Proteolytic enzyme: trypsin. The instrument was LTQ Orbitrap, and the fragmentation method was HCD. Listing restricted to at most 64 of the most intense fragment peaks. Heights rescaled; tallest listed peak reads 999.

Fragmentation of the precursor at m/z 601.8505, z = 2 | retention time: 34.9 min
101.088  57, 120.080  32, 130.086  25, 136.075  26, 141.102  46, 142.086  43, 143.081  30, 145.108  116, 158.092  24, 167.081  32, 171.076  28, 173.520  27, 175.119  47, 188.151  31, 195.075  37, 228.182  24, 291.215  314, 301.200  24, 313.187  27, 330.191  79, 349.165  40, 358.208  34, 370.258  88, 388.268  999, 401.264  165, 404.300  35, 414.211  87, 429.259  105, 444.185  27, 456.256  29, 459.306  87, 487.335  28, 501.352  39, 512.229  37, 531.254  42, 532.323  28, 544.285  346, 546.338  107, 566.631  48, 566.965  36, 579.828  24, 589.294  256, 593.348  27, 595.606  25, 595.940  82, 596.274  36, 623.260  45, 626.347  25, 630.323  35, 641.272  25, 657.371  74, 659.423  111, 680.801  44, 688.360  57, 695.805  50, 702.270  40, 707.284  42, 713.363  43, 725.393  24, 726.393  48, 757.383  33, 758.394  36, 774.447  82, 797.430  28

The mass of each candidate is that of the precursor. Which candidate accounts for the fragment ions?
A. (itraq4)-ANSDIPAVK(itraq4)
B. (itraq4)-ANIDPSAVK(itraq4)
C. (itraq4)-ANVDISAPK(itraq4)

Best fit: C

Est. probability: 0.99
Matched peaks:
145.108: whole tag
188.151: a1
291.215: y1
330.191: b2
370.258: y2-H2O
388.268: y2
401.264: a3
429.259: b3
459.306: y3
544.285: b4
546.338: y4
657.371: b5
659.423: y5
726.393: b6-H2O
774.447: y6
797.430: b7-H2O